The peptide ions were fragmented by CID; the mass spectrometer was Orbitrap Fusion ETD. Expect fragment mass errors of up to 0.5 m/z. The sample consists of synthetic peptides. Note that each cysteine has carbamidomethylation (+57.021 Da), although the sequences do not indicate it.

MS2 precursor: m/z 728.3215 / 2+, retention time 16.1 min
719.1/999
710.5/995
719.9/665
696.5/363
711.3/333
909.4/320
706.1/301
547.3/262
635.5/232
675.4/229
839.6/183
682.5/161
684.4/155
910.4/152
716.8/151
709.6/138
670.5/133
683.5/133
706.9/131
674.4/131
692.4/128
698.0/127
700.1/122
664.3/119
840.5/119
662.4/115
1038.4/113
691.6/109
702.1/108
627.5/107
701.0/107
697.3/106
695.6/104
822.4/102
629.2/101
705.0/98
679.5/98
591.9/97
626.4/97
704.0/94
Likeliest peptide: DASGSESFQSNAQK - 0.99
Chemical formula: C58H90N18O26 | Matched intensity: 28% | Cleavages seen: 5 of 13 | Neutral mass: 1454.628 Da | Stretches of unproven order: D1-A2, G4-S5, E6-S7, Q9-K14
Ions assigned:
719.1/999 (precursor-H2O++)
710.5/995 (unassigned)
719.9/665 (unassigned)
696.5/363 (unassigned)
711.3/333 (unassigned)
909.4/320 (y8 or b9)
706.1/301 (unassigned)
547.3/262 (y5 or b6)
635.5/232 (y12++)
675.4/229 (y6)
839.6/183 (unassigned)
682.5/161 (unassigned)
684.4/155 (unassigned)
910.4/152 (unassigned)
716.8/151 (unassigned)
709.6/138 (unassigned)
670.5/133 (unassigned)
683.5/133 (unassigned)
706.9/131 (unassigned)
674.4/131 (unassigned)
692.4/128 (unassigned)
698.0/127 (unassigned)
700.1/122 (unassigned)
664.3/119 (unassigned)
840.5/119 (unassigned)
662.4/115 (unassigned)
1038.4/113 (y9)
691.6/109 (unassigned)
702.1/108 (unassigned)
627.5/107 (unassigned)
701.0/107 (unassigned)
697.3/106 (unassigned)
695.6/104 (unassigned)
822.4/102 (y7)
629.2/101 (unassigned)
705.0/98 (unassigned)
679.5/98 (unassigned)
591.9/97 (y11++)
626.4/97 (unassigned)
704.0/94 (unassigned)